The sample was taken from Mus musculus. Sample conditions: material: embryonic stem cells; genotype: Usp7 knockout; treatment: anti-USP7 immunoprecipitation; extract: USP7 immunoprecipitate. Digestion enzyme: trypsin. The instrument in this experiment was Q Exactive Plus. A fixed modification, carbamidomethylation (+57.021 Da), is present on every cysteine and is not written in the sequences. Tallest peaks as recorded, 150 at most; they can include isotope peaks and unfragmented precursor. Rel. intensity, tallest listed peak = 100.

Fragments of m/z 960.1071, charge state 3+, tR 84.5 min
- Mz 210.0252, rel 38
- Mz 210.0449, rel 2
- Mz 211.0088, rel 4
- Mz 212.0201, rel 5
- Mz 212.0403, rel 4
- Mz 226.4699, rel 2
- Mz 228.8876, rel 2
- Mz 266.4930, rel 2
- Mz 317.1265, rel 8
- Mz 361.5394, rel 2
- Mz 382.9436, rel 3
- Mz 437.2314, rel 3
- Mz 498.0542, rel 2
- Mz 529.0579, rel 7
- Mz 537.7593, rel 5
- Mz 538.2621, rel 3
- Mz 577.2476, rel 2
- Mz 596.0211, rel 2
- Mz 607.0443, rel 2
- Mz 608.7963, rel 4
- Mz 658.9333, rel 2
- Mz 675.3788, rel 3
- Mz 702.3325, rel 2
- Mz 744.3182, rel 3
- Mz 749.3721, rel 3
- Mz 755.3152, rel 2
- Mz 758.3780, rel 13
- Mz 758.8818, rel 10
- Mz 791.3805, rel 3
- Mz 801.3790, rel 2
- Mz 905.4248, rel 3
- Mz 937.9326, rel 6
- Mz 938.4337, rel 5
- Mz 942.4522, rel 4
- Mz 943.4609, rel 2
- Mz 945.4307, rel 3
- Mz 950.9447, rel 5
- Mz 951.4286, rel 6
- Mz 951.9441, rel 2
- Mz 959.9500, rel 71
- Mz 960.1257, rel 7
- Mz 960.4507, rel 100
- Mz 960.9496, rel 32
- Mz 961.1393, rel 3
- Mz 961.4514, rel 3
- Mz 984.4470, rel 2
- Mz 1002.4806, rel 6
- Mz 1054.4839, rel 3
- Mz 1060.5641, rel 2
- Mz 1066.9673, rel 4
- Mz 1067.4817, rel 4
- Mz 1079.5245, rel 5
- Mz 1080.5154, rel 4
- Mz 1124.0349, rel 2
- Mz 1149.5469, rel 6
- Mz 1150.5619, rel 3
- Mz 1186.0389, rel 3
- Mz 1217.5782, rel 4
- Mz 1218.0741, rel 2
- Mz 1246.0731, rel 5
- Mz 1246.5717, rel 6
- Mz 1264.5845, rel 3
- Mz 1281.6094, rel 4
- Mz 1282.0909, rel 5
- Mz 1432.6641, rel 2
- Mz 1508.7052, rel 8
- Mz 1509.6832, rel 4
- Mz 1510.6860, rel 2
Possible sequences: {"MGQAGSTISNSHAQPFDFPDDSQNAKK": "probable"}
Formula: C121H184N36O44S | Calculated monoisotopic mass: 2877.2988 Da | Mass error: +0.2 ppm | Intensity explained: 13% | Bond coverage: 10 of 26 | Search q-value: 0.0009 | Protein match: Gap junction alpha-1 protein (Gja1, P23242) | Protein positions: 320-346
Peak identities:
- b3, 317.1265
- b12-H2O^2, 577.2476
- y6, 675.3788
- y8, 905.4248
- y9, 1002.4806
- y19^2, 1066.9673
- y10, 1149.5469
- y22^2, 1217.5782
- y22^2 M+1, 1218.0741
- y23^2, 1246.0731
- y23^2 M+1, 1246.5717
- y11, 1264.5845
- y24^2, 1281.6094
- y13, 1508.7052